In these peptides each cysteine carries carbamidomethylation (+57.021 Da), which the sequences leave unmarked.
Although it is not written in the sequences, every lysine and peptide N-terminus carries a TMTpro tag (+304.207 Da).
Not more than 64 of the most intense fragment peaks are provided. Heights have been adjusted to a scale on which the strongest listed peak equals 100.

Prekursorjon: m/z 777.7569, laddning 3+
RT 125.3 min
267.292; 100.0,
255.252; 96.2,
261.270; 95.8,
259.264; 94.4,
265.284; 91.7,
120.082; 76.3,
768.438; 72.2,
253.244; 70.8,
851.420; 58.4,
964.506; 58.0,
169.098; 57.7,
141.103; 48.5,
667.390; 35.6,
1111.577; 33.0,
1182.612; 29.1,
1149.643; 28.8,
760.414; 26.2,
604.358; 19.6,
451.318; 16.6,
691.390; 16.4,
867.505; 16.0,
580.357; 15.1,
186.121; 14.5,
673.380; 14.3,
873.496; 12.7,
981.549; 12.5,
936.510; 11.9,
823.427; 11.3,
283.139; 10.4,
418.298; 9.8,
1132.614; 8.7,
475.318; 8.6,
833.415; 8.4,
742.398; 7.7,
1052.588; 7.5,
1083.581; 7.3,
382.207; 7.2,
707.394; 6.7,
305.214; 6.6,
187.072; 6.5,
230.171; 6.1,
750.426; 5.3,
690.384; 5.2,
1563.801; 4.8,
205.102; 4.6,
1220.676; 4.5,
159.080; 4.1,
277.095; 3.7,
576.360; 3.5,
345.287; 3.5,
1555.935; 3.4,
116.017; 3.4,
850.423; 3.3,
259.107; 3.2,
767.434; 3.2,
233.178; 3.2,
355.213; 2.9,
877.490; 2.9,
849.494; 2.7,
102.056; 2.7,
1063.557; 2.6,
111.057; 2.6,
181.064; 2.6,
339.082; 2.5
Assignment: LGESCLFAPANVTSEK
Match probability: 99%
Elemental formula: C90[13C]14H169N21[15N]4O32S
Calculated mass: 2330.2437 Da
Cleavages seen: 15 of 15
Taxon: Cricetulus griseus
Precursor neutral mass: 2330.249 Da
Residues whose order the peaks leave open: none
Assigned peaks: immonium F = 120.082; y4+ = 768.438; b5+ = 851.420; b6+ = 964.506; y3+ = 667.390; b7+ = 1111.577; b8+ = 1182.612; y8+ = 1149.643; b3+ = 604.358; y1+ = 451.318; b4+ = 691.390; y5+ = 867.505; y2+ = 580.357; b4-H2O+ = 673.380; y6+ = 981.549; a6+ = 936.510; a5+ = 823.427; int. PAN = 283.139; b1+ = 418.298; y8-NH3+ = 1132.614; b2+ = 475.318; b5-H2O+ = 833.415; y7+ = 1052.588; a7+ = 1083.581; int. PANV = 382.207; tag ion = 305.214; y4-H2O+ = 750.426; b12+ = 1563.801; y9+ = 1220.676; a3+ = 576.360; y5-H2O+ = 849.494; immonium E = 102.056

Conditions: Derived from Cricetulus griseus. Conditions of this sample: run type: fraction series; strain: CHO-K1 GS; material: cells; extract: tryptic peptides, high pH reversed-phase fraction; fraction: fraction 3. Enzymatic digestion was performed using trypsin. Spectra from timsTOF Pro.